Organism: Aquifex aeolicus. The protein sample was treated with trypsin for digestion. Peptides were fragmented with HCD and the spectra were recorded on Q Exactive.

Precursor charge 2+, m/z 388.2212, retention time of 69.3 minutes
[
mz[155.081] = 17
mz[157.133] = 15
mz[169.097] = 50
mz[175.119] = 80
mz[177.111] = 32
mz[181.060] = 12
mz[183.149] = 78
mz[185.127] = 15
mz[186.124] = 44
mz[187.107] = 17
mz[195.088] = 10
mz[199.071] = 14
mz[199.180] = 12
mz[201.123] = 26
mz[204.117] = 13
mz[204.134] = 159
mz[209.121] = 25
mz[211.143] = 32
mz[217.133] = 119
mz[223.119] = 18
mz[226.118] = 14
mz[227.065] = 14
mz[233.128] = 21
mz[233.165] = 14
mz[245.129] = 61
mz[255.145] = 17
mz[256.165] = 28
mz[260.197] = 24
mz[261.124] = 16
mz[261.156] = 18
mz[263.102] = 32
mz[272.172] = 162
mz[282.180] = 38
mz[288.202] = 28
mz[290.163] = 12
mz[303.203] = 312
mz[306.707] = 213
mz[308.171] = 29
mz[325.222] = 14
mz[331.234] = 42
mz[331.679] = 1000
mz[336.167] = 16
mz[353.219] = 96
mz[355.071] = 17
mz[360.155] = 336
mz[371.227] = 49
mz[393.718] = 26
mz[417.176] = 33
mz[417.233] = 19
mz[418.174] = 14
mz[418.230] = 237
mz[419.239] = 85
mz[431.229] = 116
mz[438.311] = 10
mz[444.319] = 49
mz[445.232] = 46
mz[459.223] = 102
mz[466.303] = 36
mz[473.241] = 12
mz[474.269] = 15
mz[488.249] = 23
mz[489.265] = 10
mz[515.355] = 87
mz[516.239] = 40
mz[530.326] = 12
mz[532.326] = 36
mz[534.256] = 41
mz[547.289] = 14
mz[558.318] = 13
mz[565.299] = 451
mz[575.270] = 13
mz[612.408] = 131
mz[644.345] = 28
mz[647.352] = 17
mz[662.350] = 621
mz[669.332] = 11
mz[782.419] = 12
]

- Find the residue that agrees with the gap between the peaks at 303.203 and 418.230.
  A gap of 115.027 fits aspartate (D), residue mass 115.027.

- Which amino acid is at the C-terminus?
  That is lysine (K).

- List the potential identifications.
    IPFDVGK - near certain

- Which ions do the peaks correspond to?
  a2 = 183.149 | y2-18 = 186.124 | y2-17 = 187.107 | y2 = 204.134 | b2 = 211.143 | internal PF-28 = 217.133 | internal PF = 245.129 | internal FD = 263.102 | y3 = 303.203 | y6^2 = 331.679 | internal PFD = 360.155 | y4 = 418.230 | internal PFDV = 459.223 | b4 = 473.241 | y5-18 = 547.289 | y5 = 565.299 | y6-18 = 644.345 | y6 = 662.350

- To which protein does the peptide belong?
  4Fe-4S ferredoxin-type domain-containing protein (aq_391, O66712), residues 181 to 187.